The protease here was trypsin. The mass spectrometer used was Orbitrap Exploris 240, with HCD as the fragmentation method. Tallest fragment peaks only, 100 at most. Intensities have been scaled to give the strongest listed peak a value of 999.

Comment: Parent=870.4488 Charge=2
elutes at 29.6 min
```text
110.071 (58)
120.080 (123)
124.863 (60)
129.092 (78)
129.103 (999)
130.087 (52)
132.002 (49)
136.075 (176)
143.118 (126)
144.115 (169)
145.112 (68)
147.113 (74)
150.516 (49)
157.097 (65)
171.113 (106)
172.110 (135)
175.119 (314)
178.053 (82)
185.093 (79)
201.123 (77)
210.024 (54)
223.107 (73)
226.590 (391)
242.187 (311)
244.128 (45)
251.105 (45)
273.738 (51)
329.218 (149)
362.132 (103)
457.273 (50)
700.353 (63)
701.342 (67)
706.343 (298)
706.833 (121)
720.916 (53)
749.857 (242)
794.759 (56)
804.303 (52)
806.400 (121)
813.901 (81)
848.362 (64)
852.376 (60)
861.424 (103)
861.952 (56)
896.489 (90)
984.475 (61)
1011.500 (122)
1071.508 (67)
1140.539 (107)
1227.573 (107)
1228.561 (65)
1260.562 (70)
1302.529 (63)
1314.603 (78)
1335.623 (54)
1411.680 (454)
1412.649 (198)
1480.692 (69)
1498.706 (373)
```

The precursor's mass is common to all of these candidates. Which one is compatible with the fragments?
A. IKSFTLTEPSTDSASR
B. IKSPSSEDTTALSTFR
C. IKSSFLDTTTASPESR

The answer is B, IKSPSSEDTTALSTFR.

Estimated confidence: 99%
Fragment annotation:
120.08  F immonium
157.10  int SP-CO
175.12  y1
185.09  int SP
201.12  int LS
242.19  b2
329.22  b3
701.34  b14-NH3 2+
706.34  y13 2+
749.86  y14 2+
813.90  y15 2+
861.42  parent-H2O 2+
896.49  y8
1011.50  y9
1140.54  y10
1227.57  y11
1314.60  y12
1411.68  y13
1480.69  y14-H2O
1498.71  y14